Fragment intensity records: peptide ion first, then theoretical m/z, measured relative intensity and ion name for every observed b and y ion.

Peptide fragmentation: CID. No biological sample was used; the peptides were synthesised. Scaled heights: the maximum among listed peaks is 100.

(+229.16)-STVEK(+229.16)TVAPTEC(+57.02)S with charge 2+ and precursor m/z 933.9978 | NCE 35
```text
moz:637.8896; y:100; label:b8++
moz:801.4612; y:88; label:b11++
moz:1274.7720; y:63; label:b8
moz:593.2236; y:57; label:y5
moz:602.3711; y:56; label:b7++
moz:1203.7349; y:35; label:b7
moz:664.2607; y:28; label:y6
moz:552.8369; y:24; label:b6++
moz:646.3609; y:23; label:b4
moz:1104.6665; y:15; label:b6
moz:1003.6188; y:14; label:b5
moz:517.3184; y:9; label:b3
moz:725.3765; y:9; label:y11++
moz:864.3768; y:9; label:y8
moz:1221.6346; y:8; label:y9
moz:686.4160; y:7; label:b9++
moz:317.2022; y:5; label:b1
moz:418.2499; y:4; label:b2
moz:266.0805; y:3; label:y2
moz:496.1708; y:3; label:y4
moz:763.3291; y:3; label:y7
moz:395.1231; y:2; label:y3
moz:775.9003; y:2; label:y12++
moz:1350.6772; y:2; label:y10
moz:1449.7456; y:2; label:y11
moz:611.3210; y:1; label:y9++
moz:675.8423; y:1; label:y10++
moz:1550.7933; y:1; label:y12
```

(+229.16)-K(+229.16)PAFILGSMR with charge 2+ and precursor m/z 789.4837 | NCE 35
```text
moz:991.5394; y:100; label:y9
moz:587.4281; y:57; label:b1
moz:636.9077; y:15; label:b8++
moz:508.3389; y:14; label:b5++
moz:593.3916; y:13; label:b7++
moz:564.8809; y:12; label:b6++
moz:902.5864; y:9; label:b4
moz:1015.6705; y:9; label:b5
moz:1403.8485; y:7; label:b9
moz:702.4279; y:6; label:b9++
moz:1128.7545; y:5; label:b6
moz:450.2129; y:4; label:y4
moz:563.2970; y:4; label:y5
moz:676.3810; y:4; label:y6
moz:755.5180; y:4; label:b3
moz:1185.7760; y:4; label:b7
moz:823.4495; y:3; label:y7
moz:1272.8080; y:3; label:b8
moz:894.4866; y:2; label:y8
moz:412.2284; y:1; label:y7++
```

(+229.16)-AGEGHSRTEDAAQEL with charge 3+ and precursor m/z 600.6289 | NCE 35
```text
moz:770.3711; y:100; label:b13++
moz:706.3418; y:53; label:b12++
moz:834.8924; y:31; label:b14++
moz:635.3047; y:12; label:b10++
moz:670.8232; y:11; label:b11++
moz:487.2714; y:5; label:b3
moz:261.1445; y:3; label:y2
moz:577.7912; y:3; label:b9++
moz:657.3077; y:3; label:y12++
moz:341.1795; y:2; label:b5++
moz:462.7461; y:2; label:b7++
```

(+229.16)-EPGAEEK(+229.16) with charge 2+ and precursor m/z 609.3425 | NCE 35
```text
moz:859.4723; y:100; label:y6
moz:359.2128; y:50; label:b1
moz:376.2757; y:13; label:y1
moz:505.3183; y:12; label:y2
moz:430.2398; y:11; label:y6++
moz:713.3668; y:9; label:b5
moz:842.4093; y:8; label:b6
moz:584.3242; y:5; label:b4
moz:634.3609; y:5; label:y3
moz:705.3980; y:5; label:y4
moz:762.4195; y:4; label:y5
moz:513.2870; y:3; label:b3
moz:456.2656; y:2; label:b2
```

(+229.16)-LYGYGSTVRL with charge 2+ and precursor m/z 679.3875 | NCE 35
```text
moz:613.8402; y:100; label:b9++
moz:1015.5208; y:63; label:y9
moz:852.4574; y:36; label:y8
moz:343.2543; y:35; label:b1
moz:506.3176; y:20; label:b2
moz:971.5035; y:20; label:b7
moz:726.4024; y:15; label:b4
moz:563.3391; y:14; label:b3
moz:1070.5720; y:14; label:b8
moz:632.3726; y:12; label:y6
moz:783.4238; y:12; label:b5
moz:870.4559; y:12; label:b6
moz:795.4359; y:7; label:y7
moz:575.3511; y:4; label:y5
moz:387.2714; y:3; label:y3
moz:488.3191; y:3; label:y4
moz:508.2640; y:3; label:y9++
moz:288.2030; y:2; label:y2
moz:426.7323; y:2; label:y8++
```

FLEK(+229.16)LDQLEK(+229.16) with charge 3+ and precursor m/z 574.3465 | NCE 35
```text
moz:505.3183; y:100; label:y2
moz:618.4024; y:60; label:y3
moz:376.2757; y:49; label:y1
moz:552.3185; y:44; label:b7++
moz:608.8606; y:42; label:b8++
moz:488.2893; y:39; label:b6++
moz:487.7896; y:32; label:y6++
moz:746.4610; y:29; label:y4
moz:861.4879; y:23; label:y5
moz:747.4603; y:21; label:b4
moz:666.4186; y:20; label:y7++
moz:730.9399; y:18; label:y8++
moz:374.2338; y:17; label:b4++
moz:975.5712; y:14; label:b6
moz:673.3819; y:13; label:b9++
moz:431.2476; y:12; label:y5++
moz:261.1598; y:10; label:b2
moz:860.5443; y:9; label:b5
moz:430.7758; y:8; label:b5++
moz:373.7341; y:6; label:y4++
moz:390.2024; y:6; label:b3
moz:974.5720; y:4; label:y6
moz:309.7048; y:2; label:y3++
moz:1103.6299; y:1; label:b7
```

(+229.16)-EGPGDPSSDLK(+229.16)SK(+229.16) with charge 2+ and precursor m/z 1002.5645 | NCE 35
```text
moz:1319.7935; y:100; label:y8
moz:685.3354; y:96; label:b5
moz:660.4004; y:28; label:y8++
moz:933.6497; y:19; label:y4
moz:823.4617; y:14; label:y12++
moz:1071.4792; y:12; label:b9
moz:359.2128; y:5; label:b1
moz:1645.9161; y:4; label:y12
moz:416.2343; y:3; label:b2
moz:376.2757; y:2; label:y1
moz:463.3078; y:2; label:y2
moz:570.3085; y:2; label:b4
moz:794.9510; y:2; label:y11++
moz:820.5657; y:2; label:y3
moz:1541.8212; y:2; label:b11
moz:1588.8947; y:2; label:y11
moz:814.9302; y:1; label:b12++
moz:956.4523; y:1; label:b8
moz:1048.6766; y:1; label:y5
moz:1135.7087; y:1; label:y6
moz:1184.5632; y:1; label:b10
```

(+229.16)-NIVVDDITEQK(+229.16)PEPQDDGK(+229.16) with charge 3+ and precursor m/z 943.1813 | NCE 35
```text
moz:888.4624; y:100; label:y6
moz:857.4930; y:95; label:b11++
moz:770.4610; y:86; label:b5
moz:915.4859; y:86; label:y12++
moz:655.4340; y:67; label:b4
moz:1198.1233; y:67; label:b17++
moz:376.2757; y:52; label:y1
moz:433.2972; y:52; label:y2
moz:1114.5577; y:43; label:y8
moz:864.9620; y:38; label:y11++
moz:885.4879; y:38; label:b6
moz:1087.0549; y:38; label:y15++
moz:1728.9169; y:38; label:y11
moz:800.4408; y:29; label:y10++
moz:1083.0963; y:29; label:b15++
moz:1099.6196; y:29; label:b8
moz:457.2972; y:24; label:b2
moz:548.3242; y:24; label:y3
moz:736.4115; y:24; label:y9++
moz:791.4097; y:24; label:y5
moz:1029.5414; y:24; label:y14++
moz:1186.1233; y:24; label:y17++
moz:556.3656; y:19; label:b3
moz:1228.6622; y:19; label:b9
moz:444.7349; y:14; label:y6++
moz:906.0194; y:14; label:b12++
moz:970.5406; y:14; label:b13++
moz:1136.5891; y:14; label:y16++
moz:1140.6099; y:14; label:b16++
moz:1242.6653; y:14; label:y18++
moz:344.2131; y:10; label:b1
moz:557.7825; y:10; label:y8++
moz:1226.6340; y:10; label:b18++
moz:1356.7208; y:10; label:b10
moz:1471.8157; y:10; label:y9
moz:396.2085; y:5; label:y5++
moz:663.3511; y:5; label:y4
moz:1017.5050; y:5; label:y7
moz:1713.9788; y:5; label:b11
```

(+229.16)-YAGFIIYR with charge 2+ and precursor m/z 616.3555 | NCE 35
```text
moz:781.4446; y:100; label:b5
moz:894.5287; y:98; label:b6
moz:839.4774; y:69; label:y7
moz:668.3605; y:49; label:b4
moz:1057.5920; y:44; label:b7
moz:768.4403; y:35; label:y6
moz:393.2336; y:34; label:b1
moz:464.2707; y:20; label:b2
moz:564.3504; y:15; label:y4
moz:521.2921; y:14; label:b3
moz:175.1190; y:11; label:y1
moz:451.2664; y:11; label:y3
moz:711.4188; y:8; label:y5
moz:338.1823; y:7; label:y2
moz:384.7238; y:3; label:y6++
moz:356.2130; y:2; label:y5++
moz:282.6788; y:1; label:y4++
moz:420.2423; y:1; label:y7++
```

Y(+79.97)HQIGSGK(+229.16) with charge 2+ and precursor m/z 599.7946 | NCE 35
```text
moz:577.3507; y:100; label:y4
moz:381.0959; y:78; label:b2
moz:690.4348; y:57; label:y5
moz:509.1544; y:46; label:b3
moz:818.4933; y:44; label:y6
moz:622.2385; y:38; label:b4
moz:433.2972; y:19; label:y2
moz:520.3292; y:19; label:y3
moz:376.2757; y:9; label:y1
moz:679.2599; y:9; label:b5
moz:478.2798; y:7; label:y7++
moz:766.2920; y:6; label:b6
moz:823.3134; y:4; label:b7
```

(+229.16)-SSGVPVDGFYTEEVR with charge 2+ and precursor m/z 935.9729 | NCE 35
```text
moz:1000.4734; y:100; label:y8
moz:1311.6216; y:75; label:y11
moz:871.4723; y:72; label:b7
moz:560.3242; y:41; label:b4
moz:532.2725; y:22; label:y4
moz:461.2557; y:19; label:b3
moz:1597.7583; y:10; label:b13
moz:1115.5004; y:7; label:y9
moz:404.2343; y:5; label:b2
moz:756.4453; y:5; label:b6
moz:1075.5621; y:5; label:b9
moz:1467.7114; y:5; label:y13
moz:1468.7157; y:5; label:b12
moz:1554.7434; y:5; label:y14
moz:1238.6255; y:4; label:b10
moz:1696.8268; y:4; label:b14
moz:403.2299; y:3; label:y3
moz:796.3835; y:3; label:y6
moz:274.1874; y:2; label:y2
moz:317.2022; y:2; label:b1
moz:928.4937; y:2; label:b8
moz:1214.5688; y:2; label:y10
moz:1410.6899; y:2; label:y12
moz:633.3203; y:1; label:y5
moz:657.3769; y:1; label:b5
moz:1339.6731; y:1; label:b11
```

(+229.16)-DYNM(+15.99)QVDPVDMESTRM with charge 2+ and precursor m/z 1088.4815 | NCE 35
```text
moz:1065.4703; y:100; label:y9
moz:1111.4928; y:44; label:b7
moz:754.3222; y:33; label:y6
moz:1422.6409; y:13; label:b10
moz:996.4658; y:7; label:b6
moz:1180.4973; y:7; label:y10
moz:345.1971; y:4; label:b1
moz:494.2391; y:4; label:y4
moz:622.3034; y:4; label:b3
moz:623.2817; y:4; label:y5
moz:869.3492; y:4; label:y7
moz:897.3974; y:4; label:b5
moz:1013.9560; y:4; label:b15++
moz:1279.5657; y:2; label:y11
moz:1307.6139; y:2; label:b9
moz:1407.6243; y:2; label:y12
```

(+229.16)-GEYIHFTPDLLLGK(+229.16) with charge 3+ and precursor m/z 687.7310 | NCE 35
```text
moz:659.4653; y:100; label:y4
moz:758.4059; y:65; label:b11++
moz:814.9479; y:62; label:b12++
moz:433.2972; y:61; label:y2
moz:539.2820; y:41; label:b7++
moz:984.6291; y:39; label:y7
moz:546.3813; y:38; label:y3
moz:645.3218; y:38; label:b9++
moz:415.2239; y:32; label:b5++
moz:701.8638; y:31; label:b10++
moz:488.7581; y:29; label:b6++
moz:376.2757; y:27; label:y1
moz:843.4587; y:15; label:b13++
moz:772.5494; y:12; label:y5
moz:579.2976; y:11; label:b3
moz:1077.5566; y:11; label:b7
moz:492.8182; y:10; label:y7++
moz:692.3817; y:10; label:b4
moz:829.4406; y:9; label:b5
moz:1085.6768; y:8; label:y8
moz:976.5090; y:6; label:b6
moz:543.3420; y:5; label:y8++
moz:587.8083; y:4; label:b8++
moz:887.5764; y:4; label:y6
moz:416.2343; y:3; label:b2
moz:741.9477; y:3; label:y11++
moz:444.2918; y:2; label:y6++
moz:616.8762; y:2; label:y9++
moz:1232.7452; y:2; label:y9
moz:386.7783; y:1; label:y5++
```